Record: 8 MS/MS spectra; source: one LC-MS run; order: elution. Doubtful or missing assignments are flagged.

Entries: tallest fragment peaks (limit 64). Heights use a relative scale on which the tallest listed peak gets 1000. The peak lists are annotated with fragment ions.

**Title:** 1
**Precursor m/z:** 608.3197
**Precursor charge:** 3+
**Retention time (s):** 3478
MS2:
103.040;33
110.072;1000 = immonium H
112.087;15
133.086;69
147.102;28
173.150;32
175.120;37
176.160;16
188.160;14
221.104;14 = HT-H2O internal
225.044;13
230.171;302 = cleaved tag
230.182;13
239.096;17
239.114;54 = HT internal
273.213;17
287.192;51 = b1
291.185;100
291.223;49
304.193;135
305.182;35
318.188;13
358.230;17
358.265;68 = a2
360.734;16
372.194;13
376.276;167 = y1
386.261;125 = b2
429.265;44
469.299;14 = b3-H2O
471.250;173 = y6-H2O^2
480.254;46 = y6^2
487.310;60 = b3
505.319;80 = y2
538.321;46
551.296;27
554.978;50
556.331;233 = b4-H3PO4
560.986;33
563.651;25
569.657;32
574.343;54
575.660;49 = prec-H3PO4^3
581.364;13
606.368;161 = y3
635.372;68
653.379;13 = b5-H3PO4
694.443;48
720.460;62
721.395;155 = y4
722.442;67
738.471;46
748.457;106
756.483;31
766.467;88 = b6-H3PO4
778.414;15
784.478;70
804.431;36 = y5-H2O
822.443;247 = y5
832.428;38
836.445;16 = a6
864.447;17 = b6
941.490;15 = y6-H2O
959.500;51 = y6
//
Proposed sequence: (+229.16)-GVTS(+79.97)PLHTDTEK(+229.16)
Reliability: high, 95%
Also possible: (+229.16)-GVT(+79.97)SPLHTDTEK(+229.16) (very low, 5%)
Same sequence; the site is what is uncertain.
Modifications: a TMT 6/10/11-plex tag on the N-terminus, phosphorylation on S4 and a TMT 6/10/11-plex tag on K12; Molecular formula: C70[13C]8H130N17[15N]2O28P; Protein's organism: Mus musculus

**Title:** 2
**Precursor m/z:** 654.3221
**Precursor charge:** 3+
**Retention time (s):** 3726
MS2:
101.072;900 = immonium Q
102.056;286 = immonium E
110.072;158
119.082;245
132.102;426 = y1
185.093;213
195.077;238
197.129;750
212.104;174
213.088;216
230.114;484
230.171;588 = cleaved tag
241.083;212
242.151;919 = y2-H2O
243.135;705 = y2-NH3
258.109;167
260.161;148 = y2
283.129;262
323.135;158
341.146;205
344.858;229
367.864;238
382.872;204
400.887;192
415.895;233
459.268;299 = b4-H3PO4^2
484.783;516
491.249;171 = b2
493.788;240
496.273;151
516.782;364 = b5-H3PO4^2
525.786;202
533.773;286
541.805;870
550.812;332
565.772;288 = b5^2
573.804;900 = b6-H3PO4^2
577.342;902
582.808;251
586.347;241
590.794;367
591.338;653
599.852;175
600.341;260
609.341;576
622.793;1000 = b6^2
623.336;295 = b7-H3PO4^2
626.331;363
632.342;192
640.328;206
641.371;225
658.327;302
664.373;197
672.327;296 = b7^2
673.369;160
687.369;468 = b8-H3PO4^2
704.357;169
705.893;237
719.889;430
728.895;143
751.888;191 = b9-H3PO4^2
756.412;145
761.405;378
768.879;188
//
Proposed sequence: (+229.16)-M(+15.99)NS(+79.97)K(+229.16)DNVQETQI
Reliability: very high, 99%
Modifications: a TMT 6/10/11-plex tag on the N-terminus, oxidation on M1, phosphorylation on S3 and a TMT 6/10/11-plex tag on K4; Molecular formula: C72[13C]8H136N19[15N]2O31PS; Protein's organism: Mus musculus

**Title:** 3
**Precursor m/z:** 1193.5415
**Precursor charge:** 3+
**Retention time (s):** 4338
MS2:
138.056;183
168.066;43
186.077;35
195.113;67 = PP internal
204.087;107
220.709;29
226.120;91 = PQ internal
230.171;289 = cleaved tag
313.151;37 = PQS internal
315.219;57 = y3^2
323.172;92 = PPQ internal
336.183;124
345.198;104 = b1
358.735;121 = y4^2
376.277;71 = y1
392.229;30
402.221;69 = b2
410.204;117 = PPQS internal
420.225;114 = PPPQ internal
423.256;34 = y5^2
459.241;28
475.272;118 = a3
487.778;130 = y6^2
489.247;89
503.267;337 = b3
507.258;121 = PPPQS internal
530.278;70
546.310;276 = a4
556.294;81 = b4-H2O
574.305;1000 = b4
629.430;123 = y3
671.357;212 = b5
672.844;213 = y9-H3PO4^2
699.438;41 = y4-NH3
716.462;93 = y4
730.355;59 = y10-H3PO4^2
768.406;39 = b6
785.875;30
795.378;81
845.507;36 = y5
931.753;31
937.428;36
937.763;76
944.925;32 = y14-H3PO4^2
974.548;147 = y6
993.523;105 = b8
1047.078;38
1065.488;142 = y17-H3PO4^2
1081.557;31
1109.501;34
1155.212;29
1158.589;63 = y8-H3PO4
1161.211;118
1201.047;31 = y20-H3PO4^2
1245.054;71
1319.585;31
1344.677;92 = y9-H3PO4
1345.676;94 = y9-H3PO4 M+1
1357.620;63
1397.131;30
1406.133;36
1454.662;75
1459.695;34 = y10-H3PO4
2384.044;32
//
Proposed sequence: (+229.16)-DGTAPPPQSPSSPGSGQDEDWS(+79.97)DEESPRK(+229.16)
Reliability: very high, 99%
Modifications: a TMT 6/10/11-plex tag on the N-terminus, phosphorylation on S22 and a TMT 6/10/11-plex tag on K29; Molecular formula: C141[13C]8H227N38[15N]2O60P; Protein's organism: Mus musculus

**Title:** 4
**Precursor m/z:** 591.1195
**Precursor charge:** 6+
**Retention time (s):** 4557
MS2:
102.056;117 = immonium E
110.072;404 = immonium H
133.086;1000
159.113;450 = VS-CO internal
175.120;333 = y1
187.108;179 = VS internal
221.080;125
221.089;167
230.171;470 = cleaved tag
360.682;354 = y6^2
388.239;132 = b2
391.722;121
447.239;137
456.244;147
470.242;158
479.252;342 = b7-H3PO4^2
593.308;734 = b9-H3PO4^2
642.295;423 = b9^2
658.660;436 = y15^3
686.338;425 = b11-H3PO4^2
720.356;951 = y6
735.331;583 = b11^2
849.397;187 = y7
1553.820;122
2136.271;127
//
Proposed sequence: (+229.16)-SAS(+79.97)QERSLDEGVSVEGEK(+229.16)EHEPHSSHR
Reliability: low, 45%
Also possible: (+229.16)-SASQERS(+79.97)LDEGVSVEGEK(+229.16)EHEPHSSHR (low, 40%); something else (very low, 15%)
Same sequence; the site is what is uncertain.
Protein's organism: Mus musculus

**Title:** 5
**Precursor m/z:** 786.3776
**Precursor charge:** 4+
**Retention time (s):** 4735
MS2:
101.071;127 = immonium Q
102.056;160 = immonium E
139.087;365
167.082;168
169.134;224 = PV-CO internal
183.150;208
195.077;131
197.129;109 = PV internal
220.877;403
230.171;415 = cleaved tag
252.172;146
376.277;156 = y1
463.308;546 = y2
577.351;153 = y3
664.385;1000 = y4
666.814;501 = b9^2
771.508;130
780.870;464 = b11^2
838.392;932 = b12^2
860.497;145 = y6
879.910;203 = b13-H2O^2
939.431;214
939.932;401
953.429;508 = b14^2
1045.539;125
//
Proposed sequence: (+229.16)-TEEDRENTQIDDTEPLS(+79.97)PVSNSK(+229.16)
Reliability: high, 90%
Modifications: a TMT 6/10/11-plex tag on the N-terminus, phosphorylation on S17 and a TMT 6/10/11-plex tag on K23; Molecular formula: C121[13C]8H211N32[15N]2O54P

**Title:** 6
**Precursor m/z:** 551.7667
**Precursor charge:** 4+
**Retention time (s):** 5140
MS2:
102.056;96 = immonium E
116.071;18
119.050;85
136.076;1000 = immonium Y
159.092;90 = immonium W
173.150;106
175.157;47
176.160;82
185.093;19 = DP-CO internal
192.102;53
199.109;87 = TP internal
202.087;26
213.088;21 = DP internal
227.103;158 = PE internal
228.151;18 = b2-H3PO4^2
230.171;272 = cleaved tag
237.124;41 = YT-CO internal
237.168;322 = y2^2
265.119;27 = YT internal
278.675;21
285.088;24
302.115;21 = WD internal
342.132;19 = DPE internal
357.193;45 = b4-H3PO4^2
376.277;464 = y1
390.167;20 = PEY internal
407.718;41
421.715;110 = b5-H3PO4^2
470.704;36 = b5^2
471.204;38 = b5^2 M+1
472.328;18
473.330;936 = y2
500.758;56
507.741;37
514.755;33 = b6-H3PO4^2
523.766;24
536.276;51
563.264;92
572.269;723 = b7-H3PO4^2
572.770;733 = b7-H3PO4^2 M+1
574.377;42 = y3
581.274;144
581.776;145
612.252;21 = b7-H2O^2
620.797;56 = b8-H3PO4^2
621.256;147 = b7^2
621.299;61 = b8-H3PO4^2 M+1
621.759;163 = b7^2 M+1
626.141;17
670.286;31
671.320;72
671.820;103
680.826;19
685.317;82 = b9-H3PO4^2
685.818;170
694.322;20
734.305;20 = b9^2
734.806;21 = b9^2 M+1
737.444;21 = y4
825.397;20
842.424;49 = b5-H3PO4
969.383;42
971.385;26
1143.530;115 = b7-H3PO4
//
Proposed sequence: (+229.16)-S(+79.97)REEEWDPEYTPK(+229.16)
Reliability: very high, 99%
Modifications: a TMT 6/10/11-plex tag on the N-terminus, phosphorylation on S1 and a TMT 6/10/11-plex tag on K13; Molecular formula: C89[13C]8H145N20[15N]2O34P; Protein's organism: Mus musculus

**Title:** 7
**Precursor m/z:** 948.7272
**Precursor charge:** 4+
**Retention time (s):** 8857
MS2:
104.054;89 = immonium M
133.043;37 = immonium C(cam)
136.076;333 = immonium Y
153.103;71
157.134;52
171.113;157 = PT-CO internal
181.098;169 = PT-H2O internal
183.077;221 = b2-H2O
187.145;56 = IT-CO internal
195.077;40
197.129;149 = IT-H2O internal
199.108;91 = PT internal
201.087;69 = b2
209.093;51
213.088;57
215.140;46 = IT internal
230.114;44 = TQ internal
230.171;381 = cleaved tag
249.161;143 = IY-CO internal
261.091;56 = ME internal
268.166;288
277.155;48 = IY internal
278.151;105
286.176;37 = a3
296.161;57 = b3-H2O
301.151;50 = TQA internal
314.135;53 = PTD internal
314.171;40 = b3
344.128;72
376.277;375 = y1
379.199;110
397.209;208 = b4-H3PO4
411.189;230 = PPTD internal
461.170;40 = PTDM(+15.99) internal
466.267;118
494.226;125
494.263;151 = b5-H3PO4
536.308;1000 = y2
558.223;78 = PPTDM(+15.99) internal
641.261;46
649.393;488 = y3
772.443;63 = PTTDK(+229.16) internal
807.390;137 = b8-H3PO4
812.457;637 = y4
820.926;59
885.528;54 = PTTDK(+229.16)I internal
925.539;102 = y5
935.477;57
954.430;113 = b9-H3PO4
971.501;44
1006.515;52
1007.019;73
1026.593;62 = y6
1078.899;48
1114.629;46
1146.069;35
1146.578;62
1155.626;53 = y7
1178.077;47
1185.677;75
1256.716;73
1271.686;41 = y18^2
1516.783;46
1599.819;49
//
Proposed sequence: (+42.01)-SALT(+79.97)PPTDM(+15.99)PTPTTDK(+229.16)ITQAAMETIYLC(+57.02)K(+229.16)
Reliability: moderate, 80%
Also possible: (+42.01)-S(+79.97)ALTPPTDM(+15.99)PTPTTDK(+229.16)ITQAAMETIYLC(+57.02)K(+229.16) (very low, 15%)
Same sequence; the site is what is uncertain.

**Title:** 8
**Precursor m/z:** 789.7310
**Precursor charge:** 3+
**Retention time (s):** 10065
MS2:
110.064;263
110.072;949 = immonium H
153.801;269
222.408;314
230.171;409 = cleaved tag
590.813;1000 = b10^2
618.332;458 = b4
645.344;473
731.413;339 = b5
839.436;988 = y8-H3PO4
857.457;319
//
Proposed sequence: (+229.16)-SDSVLPASHGHLPQAGS(+79.97)LER
Reliability: low, 55%
Also possible: something else (low, 45%)

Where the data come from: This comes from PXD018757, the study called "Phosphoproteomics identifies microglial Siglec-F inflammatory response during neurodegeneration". The sample material stems from Mus musculus. The sample: method: TMT labelled, phosphopeptide enrichment, LC-MS/MS. The sample was digested using trypsin. The spectra were recorded with HCD fragmentation.